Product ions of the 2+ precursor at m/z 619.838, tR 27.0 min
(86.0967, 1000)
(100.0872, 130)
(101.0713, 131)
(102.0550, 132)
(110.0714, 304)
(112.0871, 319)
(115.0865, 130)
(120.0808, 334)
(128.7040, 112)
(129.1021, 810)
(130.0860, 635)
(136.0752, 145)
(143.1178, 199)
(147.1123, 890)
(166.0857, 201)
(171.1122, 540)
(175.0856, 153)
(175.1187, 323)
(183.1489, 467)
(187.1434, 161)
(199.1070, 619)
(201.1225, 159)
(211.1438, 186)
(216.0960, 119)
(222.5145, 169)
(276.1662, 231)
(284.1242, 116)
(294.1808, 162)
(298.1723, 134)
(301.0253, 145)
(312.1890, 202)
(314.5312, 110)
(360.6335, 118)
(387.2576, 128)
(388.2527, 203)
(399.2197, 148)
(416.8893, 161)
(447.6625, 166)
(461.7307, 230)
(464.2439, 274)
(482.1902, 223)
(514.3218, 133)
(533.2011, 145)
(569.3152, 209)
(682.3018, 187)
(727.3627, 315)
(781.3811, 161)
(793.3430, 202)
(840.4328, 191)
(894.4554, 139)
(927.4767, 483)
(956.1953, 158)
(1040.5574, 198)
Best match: TPLSLSHDAAVK (0.99)
Mods: none; Monoisotopic mass: 1237.6667 Da; Backbone bonds with an ion: 8 of 11; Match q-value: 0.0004; Species: Nitrospira moscoviensis; Residues whose order the peaks leave open: S6-D8, A10-V11
Peak labels: 147.1123 y1 | 388.2527 y4 | 727.3627 y7 | 840.4328 y8 | 927.4767 y9 | 464.2439 y9 2+ | 1040.5574 y10 | 569.3152 y11 2+ | 199.1070 b2 | 312.1890 b3 | 399.2197 b4 | 461.7307 b9 2+ | 129.1021 y1-H2O | 130.0860 y1-NH3 | 294.1808 b3-H2O | 171.1122 a2 | 183.1489 PL-CO internal | 201.1225 LS internal | 211.1438 PL internal | 298.1723 PLS internal | 86.0967 Imm-L/I | 110.0714 Imm-H

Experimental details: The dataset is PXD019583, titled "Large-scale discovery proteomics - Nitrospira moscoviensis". This one is from Nitrospira moscoviensis. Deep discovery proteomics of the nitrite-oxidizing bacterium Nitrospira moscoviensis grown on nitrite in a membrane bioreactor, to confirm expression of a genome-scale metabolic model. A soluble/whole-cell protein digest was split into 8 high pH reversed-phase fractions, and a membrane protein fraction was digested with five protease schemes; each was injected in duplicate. Conditions of this sample: run type: fraction series; strain: M-1; genome: NZ_CP011801.1; material: cells; medium: NOB mineral salts medium with nitrite; setting: membrane bioreactor, steady state; extract: soluble protein fraction, high pH reversed-phase fractionated; fraction: high pH fraction 3. The protein sample was treated with trypsin for digestion. Data acquired on Q Exactive.